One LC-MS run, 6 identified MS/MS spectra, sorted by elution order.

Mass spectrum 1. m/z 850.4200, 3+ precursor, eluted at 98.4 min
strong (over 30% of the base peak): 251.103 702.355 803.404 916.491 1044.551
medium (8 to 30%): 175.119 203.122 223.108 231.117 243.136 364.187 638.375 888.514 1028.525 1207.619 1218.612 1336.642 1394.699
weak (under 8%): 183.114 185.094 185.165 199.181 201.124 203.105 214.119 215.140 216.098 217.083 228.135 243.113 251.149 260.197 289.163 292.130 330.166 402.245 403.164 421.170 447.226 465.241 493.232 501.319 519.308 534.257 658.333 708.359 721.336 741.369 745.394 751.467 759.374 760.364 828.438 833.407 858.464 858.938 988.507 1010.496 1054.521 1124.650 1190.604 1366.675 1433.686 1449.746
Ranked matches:
1. [Acetyl]-SKMYGLKSYIEYQLTPTNTNR (90%)
Modifications: acetylation on the N-terminus
Order not fixed by the main ion series: S1-Y9, P16-T19
Peak assignments: 175.119 y(1), 215.140 internal LT, 216.098 internal TN, 223.108 internal SY-CO, 243.136 internal IE, 251.103 internal SY, 289.163 y(2), 292.130 internal YQ, 364.187 internal SYI, 403.164 internal EYQ-H2O, 421.170 internal EYQ, 493.232 internal SYIE, 534.257 internal IEYQ, 702.355 y(6), 803.404 y(7), 916.491 y(8), 1044.551 y(9), 1207.619 y(10), 1336.642 y(11), 1449.746 y(12)

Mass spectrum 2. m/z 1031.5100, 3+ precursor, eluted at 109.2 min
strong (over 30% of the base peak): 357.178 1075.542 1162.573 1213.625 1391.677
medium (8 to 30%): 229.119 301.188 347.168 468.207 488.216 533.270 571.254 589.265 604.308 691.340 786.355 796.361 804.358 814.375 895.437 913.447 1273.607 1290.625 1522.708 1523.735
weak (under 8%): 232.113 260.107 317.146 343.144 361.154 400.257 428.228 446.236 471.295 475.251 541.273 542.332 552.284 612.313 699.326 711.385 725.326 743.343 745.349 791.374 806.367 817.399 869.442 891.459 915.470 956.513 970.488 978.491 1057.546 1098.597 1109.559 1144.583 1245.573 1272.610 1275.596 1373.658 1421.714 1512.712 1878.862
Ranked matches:
1. LLLWFPGARC[Carbamidomethyl]DIQMTQSPSSLSASVGDR (90%)
Modifications: carbamidomethylation on C10
Order not fixed by the main ion series: L1-Q13, S20-L21, G26-R28
Peak assignments: 229.119 internal DI, 232.113 internal QM-CO, 260.107 internal QM, 317.146 internal TQS, 343.144 internal QMT-H2O, 347.168 y(3), 357.178 internal DIQ, 361.154 internal QMT, 428.228 y(4)-H2O, 446.236 y(4), 488.216 internal DIQM, 533.270 y(5), 604.308 y(6), 691.340 y(7), 891.459 y(9), 978.491 y(10), 1075.542 y(11), 1162.573 y(12), 1272.610 y(13)-H2O, 1273.607 y(13)-NH3, 1275.596 y(24)-NH3++, 1290.625 y(13), 1373.658 y(14)-H2O, 1391.677 y(14), 1522.708 y(15)

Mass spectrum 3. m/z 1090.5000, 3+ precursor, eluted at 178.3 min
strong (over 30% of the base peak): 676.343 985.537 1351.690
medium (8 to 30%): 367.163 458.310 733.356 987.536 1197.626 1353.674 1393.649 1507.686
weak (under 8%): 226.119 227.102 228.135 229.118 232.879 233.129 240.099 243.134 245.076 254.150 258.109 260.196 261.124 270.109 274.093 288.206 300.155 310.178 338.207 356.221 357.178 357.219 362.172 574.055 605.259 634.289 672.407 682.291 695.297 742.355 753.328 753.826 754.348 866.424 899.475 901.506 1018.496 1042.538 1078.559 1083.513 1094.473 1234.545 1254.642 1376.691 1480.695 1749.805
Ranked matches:
1. DENKFVDEQEEAAAAAAEPGPDPSEVDGLLR (90%)
Modifications: none
Order not fixed by the main ion series: D1-E2, N3-F5, D7-E10, A14-E18, P21-D22, P23-E25, V26-D27, G28-L29, L30-R31
Peak assignments: 227.102 internal EP, 229.118 internal EV, 240.099 internal EQ-H2O, 245.076 b(2), 258.109 internal EQ, 270.109 internal GPD, 288.206 y(2), 362.172 internal FVD, 367.163 internal PGPD, 458.310 y(4), 634.289 b(5), 672.407 y(6), 676.343 y(13)++, 682.291 b(11)++, 733.356 b(6), 753.328 b(13)++, 985.537 y(9), 1018.496 y(21)++, 1197.626 y(11), 1234.545 b(10), 1254.642 y(12), 1351.690 y(13)

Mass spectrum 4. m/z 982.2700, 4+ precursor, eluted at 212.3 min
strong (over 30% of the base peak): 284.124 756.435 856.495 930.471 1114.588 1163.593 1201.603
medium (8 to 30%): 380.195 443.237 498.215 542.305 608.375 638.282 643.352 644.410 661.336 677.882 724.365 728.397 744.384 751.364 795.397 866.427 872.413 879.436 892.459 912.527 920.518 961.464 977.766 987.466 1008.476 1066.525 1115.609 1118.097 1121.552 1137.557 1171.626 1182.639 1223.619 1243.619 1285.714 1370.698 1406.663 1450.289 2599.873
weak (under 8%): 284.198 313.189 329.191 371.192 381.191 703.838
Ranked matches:
1. [Acetyl]-SREFHRKYRIPADVDPLTITSSLSSDGVLTVNGPR (90%)
Modifications: acetylation on the N-terminus
Order not fixed by the main ion series: S1-I19, T20-L23, S25-D26, G27-V28, G33-R35
Peak assignments: 284.124 internal PAD, 329.191 y(3), 443.237 y(4), 498.215 internal PADVD, 542.305 y(5), 643.352 y(6), 756.435 y(7), 795.397 y(16)++, 912.527 y(9), 977.766 precursor-H2O++++, 1114.588 y(11), 1163.593 y(23)-NH3++, 1201.603 y(12)

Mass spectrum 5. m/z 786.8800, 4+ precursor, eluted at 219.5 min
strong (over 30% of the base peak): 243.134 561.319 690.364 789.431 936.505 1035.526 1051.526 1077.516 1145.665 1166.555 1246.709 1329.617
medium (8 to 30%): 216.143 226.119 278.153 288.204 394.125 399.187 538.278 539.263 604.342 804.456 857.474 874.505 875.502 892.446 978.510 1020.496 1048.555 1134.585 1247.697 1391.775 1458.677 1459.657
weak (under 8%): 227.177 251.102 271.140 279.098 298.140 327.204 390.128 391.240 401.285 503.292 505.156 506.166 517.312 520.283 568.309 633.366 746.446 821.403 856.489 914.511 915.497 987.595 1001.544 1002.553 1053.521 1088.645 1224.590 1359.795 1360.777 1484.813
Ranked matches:
1. [Carbamyl]-HGIGYTRAEKEC[Carbamidomethyl]KIEYDDFVEC[Carbamidomethyl]LLR (90%)
Modifications: carbamylation on the N-terminus, carbamidomethylation on C12 and carbamidomethylation on C22
Order not fixed by the main ion series: H1-E15, L24-R25
Peak assignments: 227.177 internal LL, 243.134 internal IE, 251.102 internal YD-CO, 279.098 internal YD, 288.204 y(2), 394.125 internal YDD, 401.285 y(3), 561.319 y(4), 690.364 y(5), 789.431 y(6), 936.505 y(7), 1051.526 y(8), 1166.555 y(9), 1329.617 y(10)

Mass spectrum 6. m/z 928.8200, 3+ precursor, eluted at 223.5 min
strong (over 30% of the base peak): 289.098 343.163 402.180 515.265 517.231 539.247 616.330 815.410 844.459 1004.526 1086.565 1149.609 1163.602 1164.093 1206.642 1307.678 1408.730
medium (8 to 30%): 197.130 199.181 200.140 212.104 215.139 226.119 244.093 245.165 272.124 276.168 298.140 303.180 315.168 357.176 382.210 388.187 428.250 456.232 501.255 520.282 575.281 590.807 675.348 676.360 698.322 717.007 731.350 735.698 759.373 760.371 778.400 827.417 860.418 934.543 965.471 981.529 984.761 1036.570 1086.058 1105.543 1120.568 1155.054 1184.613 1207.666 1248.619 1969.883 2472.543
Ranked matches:
1. C[Carbamidomethyl]QLLVYPGAFNLTTGPAHWELLQR (99%)
Modifications: carbamidomethylation on C1
Order not fixed by the main ion series: C1-Q2, P7-L12, P16-A17, W19-L22, Q23-R24
Peak assignments: 226.119 internal PGA, 289.098 b(2), 303.180 y(2), 357.176 internal TTGP, 402.180 b(3), 515.265 b(4), 760.371 b(6)-NH3, 844.459 y(6), 981.529 y(7), 1004.526 y(18)++, 1086.058 y(19)++, 1149.609 y(9), 1206.642 y(10), 1307.678 y(11), 1408.730 y(12)

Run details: Organism of origin: Homo sapiens. Experimental condition: material: colon mucosa biopsy (sigmoid); clinical group: healthy control; method: nanoLC C18, Q Exactive Plus, positive DDA, label-free. The spectra were recorded with HCD fragmentation.